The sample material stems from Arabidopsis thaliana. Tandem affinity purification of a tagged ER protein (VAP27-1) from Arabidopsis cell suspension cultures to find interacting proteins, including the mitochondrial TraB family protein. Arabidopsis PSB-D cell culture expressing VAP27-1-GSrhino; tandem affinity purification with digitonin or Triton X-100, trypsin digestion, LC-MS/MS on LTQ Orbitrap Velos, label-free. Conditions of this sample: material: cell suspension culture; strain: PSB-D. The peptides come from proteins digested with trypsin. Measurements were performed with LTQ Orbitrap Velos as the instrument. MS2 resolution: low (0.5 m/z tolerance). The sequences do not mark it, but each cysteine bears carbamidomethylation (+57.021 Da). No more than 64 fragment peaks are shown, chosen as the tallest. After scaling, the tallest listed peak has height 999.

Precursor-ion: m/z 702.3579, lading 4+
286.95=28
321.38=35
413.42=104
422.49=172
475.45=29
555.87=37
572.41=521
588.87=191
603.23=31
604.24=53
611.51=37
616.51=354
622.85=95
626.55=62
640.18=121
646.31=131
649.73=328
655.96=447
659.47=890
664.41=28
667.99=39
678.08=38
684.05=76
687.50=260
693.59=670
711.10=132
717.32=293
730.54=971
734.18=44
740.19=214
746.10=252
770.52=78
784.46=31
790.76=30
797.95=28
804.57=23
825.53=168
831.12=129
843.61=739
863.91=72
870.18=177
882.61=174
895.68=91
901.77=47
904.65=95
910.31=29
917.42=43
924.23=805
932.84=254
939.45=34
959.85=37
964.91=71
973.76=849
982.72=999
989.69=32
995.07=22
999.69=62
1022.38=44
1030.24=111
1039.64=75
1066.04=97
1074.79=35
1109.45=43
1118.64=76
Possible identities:
1) EAPSDM(+15.99)QCKDKFLLQGVIASPGVTAK [probable, 90%]
Calculated monoisotopic mass: 2805.4041 Da; Matched intensity: 58%; Cleavages seen: 7 of 25; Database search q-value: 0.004; Precursor neutral mass: 2805.402 Da; Order not shown by the fragments: E1-Q15, G22-K26
Peak annotations: 286.95 -> y6++, 422.49 -> y9++, 475.45 -> y5, 572.41 -> y6, 659.47 -> y7, 730.54 -> y8, 746.10 -> b20+++, 825.53 -> y9-H2O, 843.61 -> y9, 895.68 -> b15-H2O++, 904.65 -> b15++, 917.42 -> b8-H2O, 924.23 -> b16-H2O++, 932.84 -> b16++, 973.76 -> b17-H2O++, 982.72 -> b17++, 999.69 -> y11, 1030.24 -> b18-H2O++, 1074.79 -> b19++